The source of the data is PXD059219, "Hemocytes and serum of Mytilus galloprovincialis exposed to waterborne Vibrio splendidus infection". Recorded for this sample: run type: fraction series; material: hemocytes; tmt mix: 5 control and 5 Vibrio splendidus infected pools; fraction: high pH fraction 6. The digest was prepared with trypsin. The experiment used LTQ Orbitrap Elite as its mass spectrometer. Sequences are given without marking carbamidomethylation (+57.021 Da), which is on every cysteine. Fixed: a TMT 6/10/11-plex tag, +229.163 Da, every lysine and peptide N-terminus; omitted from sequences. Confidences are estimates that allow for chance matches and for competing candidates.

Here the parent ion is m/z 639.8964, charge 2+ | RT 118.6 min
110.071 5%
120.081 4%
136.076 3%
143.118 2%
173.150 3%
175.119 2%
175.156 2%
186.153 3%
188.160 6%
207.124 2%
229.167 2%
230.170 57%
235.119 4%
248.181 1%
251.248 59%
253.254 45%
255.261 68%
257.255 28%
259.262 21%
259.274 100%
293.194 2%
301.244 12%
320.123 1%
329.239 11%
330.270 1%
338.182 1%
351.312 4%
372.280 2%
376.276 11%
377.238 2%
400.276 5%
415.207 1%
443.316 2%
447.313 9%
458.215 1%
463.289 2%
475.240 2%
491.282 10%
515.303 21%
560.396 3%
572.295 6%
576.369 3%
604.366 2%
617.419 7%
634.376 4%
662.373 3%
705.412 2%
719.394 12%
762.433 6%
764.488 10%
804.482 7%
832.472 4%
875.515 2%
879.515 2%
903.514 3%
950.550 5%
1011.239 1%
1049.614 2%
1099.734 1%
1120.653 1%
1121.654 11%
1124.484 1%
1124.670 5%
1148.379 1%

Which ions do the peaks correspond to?
376.28 = y1+ +K, 447.31 = y2+ +A, 560.40 = y3+ +L, 617.42 = y4+ +G, 764.49 = y5+ +F, 879.52 = y6+ +D, 950.55 = y7+ +A, 329.24 = b1+ +V, 400.28 = b2+ +A, 515.30 = b3+ +D, 662.37 = b4+ +F, 719.39 = b5+ +G, 832.47 = b6+ +L, 903.51 = b7+ +A, 301.24 = a1+, 372.28 = a2+, 634.38 = a4+, 804.48 = a6+, 320.12 = internal DFG, 120.08 = imm. F, 230.17 = intact tag

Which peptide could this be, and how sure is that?
VADFGLAK (almost certain)
Further peaks fit a co-eluting peptide: FNLTGLNEQVPHYR (3+), giving 175.12 = y1+, 338.18 = y2+, 475.24 = y3+, 491.28 = b2+, 572.30 = y4+, 604.37 = b3+, 705.41 = b4+, 762.43 = b5+, 875.52 = b6+